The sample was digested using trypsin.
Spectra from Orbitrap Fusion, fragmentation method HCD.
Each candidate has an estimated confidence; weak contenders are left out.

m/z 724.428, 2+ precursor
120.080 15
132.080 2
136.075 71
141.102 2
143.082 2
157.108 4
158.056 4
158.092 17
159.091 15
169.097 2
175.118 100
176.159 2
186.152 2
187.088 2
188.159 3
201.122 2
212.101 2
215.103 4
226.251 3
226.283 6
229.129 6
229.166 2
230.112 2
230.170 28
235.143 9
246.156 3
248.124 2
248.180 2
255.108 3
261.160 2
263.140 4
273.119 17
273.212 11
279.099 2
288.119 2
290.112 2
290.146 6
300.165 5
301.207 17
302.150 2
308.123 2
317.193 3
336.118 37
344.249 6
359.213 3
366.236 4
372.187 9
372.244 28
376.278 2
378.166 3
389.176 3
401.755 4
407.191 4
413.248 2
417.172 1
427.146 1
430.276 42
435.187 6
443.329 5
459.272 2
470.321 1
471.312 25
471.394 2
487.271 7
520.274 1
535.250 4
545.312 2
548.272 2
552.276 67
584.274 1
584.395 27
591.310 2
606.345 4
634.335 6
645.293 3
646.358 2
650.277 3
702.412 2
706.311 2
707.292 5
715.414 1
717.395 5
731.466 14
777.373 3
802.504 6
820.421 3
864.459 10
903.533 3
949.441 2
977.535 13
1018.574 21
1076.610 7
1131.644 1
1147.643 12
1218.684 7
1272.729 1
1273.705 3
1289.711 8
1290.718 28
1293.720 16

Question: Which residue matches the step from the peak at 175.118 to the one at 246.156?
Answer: Measured gap 71.038 versus residue mass 71.037: a match to alanine (A).

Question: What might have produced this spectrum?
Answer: [TMT6plex]-AAVLFATDIAAR
Confidence: 0.99

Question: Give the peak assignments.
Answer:
120.080: imm. F
143.082: int AA
157.108: y1-H2O
158.092: y1-NH3
175.118: y1
229.129: y2-NH3
230.170: tag ion
246.156: y2
261.160: int LF
273.212: a1
288.119: int ATD
300.165: y3-NH3
301.207: b1
317.193: y3
344.249: a2
372.244: b2
413.248: y4-NH3
430.276: y4
435.187: int FATD
471.312: b3
545.312: y5
584.395: b4
646.358: y6
715.414: prec-H2O(2+)
717.395: y7
731.466: b5
802.504: b6
864.459: y8
977.535: y9
1018.574: b8
1076.610: y10
1131.644: b9
1147.643: y11